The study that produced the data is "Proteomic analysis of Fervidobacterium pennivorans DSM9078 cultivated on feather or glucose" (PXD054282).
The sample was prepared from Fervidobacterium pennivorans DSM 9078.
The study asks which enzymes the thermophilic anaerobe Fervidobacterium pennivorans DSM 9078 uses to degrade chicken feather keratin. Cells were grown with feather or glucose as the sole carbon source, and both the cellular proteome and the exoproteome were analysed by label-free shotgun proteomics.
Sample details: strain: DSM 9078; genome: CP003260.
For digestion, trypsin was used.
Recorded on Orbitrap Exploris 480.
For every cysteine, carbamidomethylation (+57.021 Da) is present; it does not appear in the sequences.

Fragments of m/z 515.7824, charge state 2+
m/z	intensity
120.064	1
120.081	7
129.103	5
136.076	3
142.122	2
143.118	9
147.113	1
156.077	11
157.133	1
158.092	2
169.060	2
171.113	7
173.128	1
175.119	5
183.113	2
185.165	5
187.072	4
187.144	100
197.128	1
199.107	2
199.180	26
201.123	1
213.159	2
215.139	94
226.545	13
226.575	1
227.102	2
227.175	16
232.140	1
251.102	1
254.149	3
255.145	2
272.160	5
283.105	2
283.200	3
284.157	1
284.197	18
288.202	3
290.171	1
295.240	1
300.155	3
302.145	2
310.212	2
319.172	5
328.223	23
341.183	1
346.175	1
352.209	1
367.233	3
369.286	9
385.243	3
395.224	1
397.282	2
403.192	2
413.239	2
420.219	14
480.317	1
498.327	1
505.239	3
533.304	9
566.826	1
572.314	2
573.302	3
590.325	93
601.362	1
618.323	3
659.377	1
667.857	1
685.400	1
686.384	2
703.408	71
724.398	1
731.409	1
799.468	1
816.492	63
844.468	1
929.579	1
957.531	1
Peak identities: 156.077 -> y1, 255.145 -> y2, 505.239 -> y4, 618.323 -> y5, 731.409 -> y6, 187.072 -> b2, 300.155 -> b3, 413.239 -> b4, 169.060 -> b2-H2O, 395.224 -> b4-H2O, 272.160 -> a3, 385.243 -> a4, 136.076 -> Imm-Y
Putative peptide: EGLIISYVH
Probability: 0.65
Measured neutral mass: 1029.550 Da